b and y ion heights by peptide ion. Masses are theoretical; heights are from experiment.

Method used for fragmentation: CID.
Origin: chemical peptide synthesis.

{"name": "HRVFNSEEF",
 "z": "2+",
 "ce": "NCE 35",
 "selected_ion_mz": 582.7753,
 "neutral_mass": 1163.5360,
 "mz": [166.086,294.167,295.129,327.677,371.193,393.236,424.171,435.714,500.236,511.203,514.246,540.304,625.246,654.347,741.379,772.315,870.422,871.383,999.464,1027.484],
 "intensity": [1,6,2,1,3,2,1,15,100,2,1,5,1,7,3,1,16,7,5,1],
 "assignment": ["y1","b2","y2","b5++","b6++","b3","y3","b7++","b8++","y4","y8++","b4","y5","b5","b6","y6","b7","y7","b8","y8"]}

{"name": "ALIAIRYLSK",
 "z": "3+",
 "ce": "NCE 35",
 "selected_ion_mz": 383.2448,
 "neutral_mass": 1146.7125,
 "mz": [147.113,174.118,185.128,234.145,255.650,298.213,319.721,333.700,347.229,369.250,390.242,401.253,425.761,482.303,482.334,510.292,538.845,638.435,801.498],
 "intensity": [1,1,20,1,1,3,1,1,1,1,2,1,16,100,100,1,6,1,1],
 "assignment": ["y1","y3++","b2","y2","y4++","b3","b6++","y5++","y3","b4","y6++","b7++","y7++","y8++","b5","y4","y9++","b6","b7"]}

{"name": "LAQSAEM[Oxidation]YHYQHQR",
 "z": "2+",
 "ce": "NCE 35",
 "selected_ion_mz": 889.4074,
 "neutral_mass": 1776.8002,
 "mz": [303.178,313.187,440.236,471.256,516.244,524.232,568.295,589.762,600.299,654.283,731.358,733.318,738.322,747.334,797.347,802.352,868.417,910.398,1031.481,1047.456,1178.516,1210.520,1307.559,1338.578,1378.596,1465.628,1475.637,1603.696],
 "intensity": [11,1,37,2,4,3,58,5,8,1,100,43,2,9,19,8,72,9,53,47,25,47,21,38,8,13,27,18],
 "assignment": ["y2","b3","y3","b5","y7++","b9++","y4","y8++","b6","y9++","y5","y11++","b12++","b7","y12++","b13++","y6","b8","y7","b9","y8","b10","y9","b11","y10","y11","b12","b13"]}

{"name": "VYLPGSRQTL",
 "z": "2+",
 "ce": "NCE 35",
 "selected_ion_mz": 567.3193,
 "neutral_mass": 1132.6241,
 "mz": [233.150,263.139,331.185,361.208,376.223,379.711,387.219,436.253,451.248,473.276,501.772,517.309,517.785,530.297,604.341,617.329,661.363,758.416,773.430,871.500,901.489,1002.537,1034.563],
 "intensity": [2,92,13,1,60,99,1,100,1,2,25,4,4,2,3,2,9,70,2,31,4,1,1],
 "assignment": ["y2","b2","y6++","y3","b3","y7++","b7++","y8++","b8++","b4","b9++","y4","y9++","b5","y5","b6","y6","y7","b7","y8","b8","b9","y9"]}

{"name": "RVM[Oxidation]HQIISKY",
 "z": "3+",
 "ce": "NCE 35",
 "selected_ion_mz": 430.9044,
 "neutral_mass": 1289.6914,
 "mz": [182.081,199.108,202.110,255.650,270.639,310.176,312.192,334.668,376.221,391.211,397.208,444.751,447.753,491.269,510.292,540.271,555.316,623.376,668.330,751.435,781.414,888.494,894.498,981.530,1035.529],
 "intensity": [28,2,1,3,12,8,2,100,16,44,20,1,14,13,35,54,39,31,5,3,5,1,6,2,1],
 "assignment": ["y1","y3++","b3++","y4++","b4++","y2","y5++","b5++","y6++","b6++","y3","y7++","b7++","b8++","y4","b4","b9++","y5","b5","y6","b6","y7","b7","b8","y8"]}

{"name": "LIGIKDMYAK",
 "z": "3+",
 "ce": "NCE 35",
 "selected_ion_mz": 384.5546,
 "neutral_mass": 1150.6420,
 "mz": [147.113,191.110,218.150,227.175,263.192,284.197,314.144,320.705,378.191,386.225,397.281,434.733,463.244,503.276,512.254,519.786,525.376,627.281,640.403,755.376,771.443,934.507],
 "intensity": [1,1,1,9,1,1,1,1,1,1,1,1,100,1,1,6,1,1,1,1,1,1],
 "assignment": ["y1","y3++","y2","b2","b5++","b3","y5++","b6++","y6++","b7++","b4","y7++","y8++","b9++","y4","y9++","b5","y5","b6","y6","b7","b8"]}

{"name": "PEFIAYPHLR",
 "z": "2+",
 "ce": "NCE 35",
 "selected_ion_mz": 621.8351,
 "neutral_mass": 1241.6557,
 "mz": [175.119,227.103,288.203,343.193,374.171,378.711,425.262,435.253,478.237,487.255,508.787,522.315,534.779,558.292,573.309,685.378,721.356,756.415,818.408,869.499,955.467,1016.568,1068.551,1145.610],
 "intensity": [1,28,3,1,43,1,3,1,1,24,20,100,1,40,7,81,48,95,2,33,4,46,10,1],
 "assignment": ["y1","b2","y2","y5++","b3","y6++","y3","y7++","b8++","b4","y8++","y4","b9++","b5","y9++","y5","b6","y6","b7","y7","b8","y8","b9","y9"]}

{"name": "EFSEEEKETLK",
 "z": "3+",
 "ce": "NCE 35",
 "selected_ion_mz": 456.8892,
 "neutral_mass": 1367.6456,
 "mz": [130.602,245.647,277.118,309.695,490.287,493.193,503.259,546.775,555.235,611.777,618.382,620.309,622.235,747.425,751.278,876.467,879.373,1092.542],
 "intensity": [1,1,1,2,3,1,47,100,1,1,1,1,1,1,1,1,1,1],
 "assignment": ["y2++","y4++","b2","y5++","y4","b4","y8++","y9++","b9++","b10++","y5","y10++","b5","y6","b6","y7","b7","y9"]}

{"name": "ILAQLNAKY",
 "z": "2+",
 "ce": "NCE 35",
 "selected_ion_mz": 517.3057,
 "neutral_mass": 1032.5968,
 "mz": [182.081,227.175,248.132,298.213,304.674,310.176,368.703,381.213,404.222,426.271,426.769,460.764,495.256,539.355,608.340,653.398,724.435,736.399,807.436,852.530,920.520],
 "intensity": [10,30,1,6,1,9,1,5,6,17,17,3,15,8,16,4,14,15,100,24,8],
 "assignment": ["y1","b2","y4++","b3","y5++","y2","y6++","y3","y7++","b4","b8++","y8++","y4","b5","y5","b6","b7","y6","y7","b8","y8"]}

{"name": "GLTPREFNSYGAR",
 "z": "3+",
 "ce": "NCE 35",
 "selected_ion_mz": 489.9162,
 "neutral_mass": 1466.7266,
 "mz": [152.092,171.113,175.119,233.624,246.156,263.161,272.160,277.140,303.178,334.162,369.213,401.216,407.696,458.238,466.241,472.217,501.754,525.314,550.268,553.273,583.285,598.794,611.796,647.315,649.318,654.357,667.316,801.425,814.384,915.468,1002.500],
 "intensity": [1,7,2,3,1,1,17,3,23,3,2,4,6,6,20,10,4,1,2,15,7,100,2,1,50,2,3,1,2,1,1],
 "assignment": ["y3++","b2","y1","y4++","y2","b5++","b3","y5++","y3","y6++","b4","b7++","y7++","b8++","y4","y8++","b9++","b5","y9++","y5","b10++","y10++","b11++","b12++","y11++","b6","y6","b7","y7","b8","b9"]}

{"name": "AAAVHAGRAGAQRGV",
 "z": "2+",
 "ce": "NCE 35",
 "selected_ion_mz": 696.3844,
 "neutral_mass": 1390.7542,
 "mz": [214.119,313.187,331.209,450.246,459.267,467.254,471.765,521.283,530.305,540.294,578.305,587.326,589.829,609.334,625.347,637.845,658.363,734.406,805.443,814.464,862.464,871.486,933.501,942.523,1061.560,1079.582],
 "intensity": [4,8,3,34,5,2,6,31,6,19,7,26,10,100,14,19,46,23,8,2,3,7,9,6,8,12],
 "assignment": ["b3","b4","y3","b5","y4","b11++","y10++","b6","y5","y11++","b7","y6","y12++","b13++","y13++","b14++","y7","b8","b9","y8","b10","y9","b11","y10","b12","y11"]}

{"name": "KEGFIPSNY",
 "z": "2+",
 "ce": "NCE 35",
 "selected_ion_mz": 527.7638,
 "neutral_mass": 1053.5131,
 "mz": [182.081,258.145,288.163,296.124,315.166,336.689,380.205,383.156,437.227,462.235,480.209,575.319,593.293,672.372,740.361,759.404,797.383,873.446,926.425],
 "intensity": [4,1,1,3,1,1,1,2,3,13,98,100,9,2,1,4,1,10,1],
 "assignment": ["y1","b2","b5++","y2","b3","b6++","b7++","y3","b8++","b4","y4","b5","y5","b6","y6","b7","y7","b8","y8"]}

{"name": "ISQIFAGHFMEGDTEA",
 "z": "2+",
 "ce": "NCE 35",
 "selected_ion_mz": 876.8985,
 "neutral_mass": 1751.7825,
 "mz": [320.145,329.182,435.172,442.266,492.194,501.264,547.216,566.784,582.735,589.334,621.236,631.305,656.269,659.816,660.372,712.811,717.330,717.393,752.277,767.853,776.840,820.357,854.452,899.345,1001.520,1036.404,1093.426,1132.561,1164.463,1261.603,1311.531,1318.625,1424.615,1433.652,1534.699,1552.674,1639.706],
 "intensity": [11,8,2,9,11,1,3,1,1,8,24,5,1,5,14,4,20,20,10,100,10,7,18,6,14,6,27,78,23,77,27,19,6,41,18,1,1],
 "assignment": ["y3","b3","y4","b4","y5","b9++","y10++","b10++","y11++","b5","y6","b11++","y12++","b12++","b6","y13++","b13++","b7","y7","b14++","y14++","y15++","b8","y8","b9","y9","y10","b10","y11","b11","y12","b12","y13","b13","b14","y14","y15"]}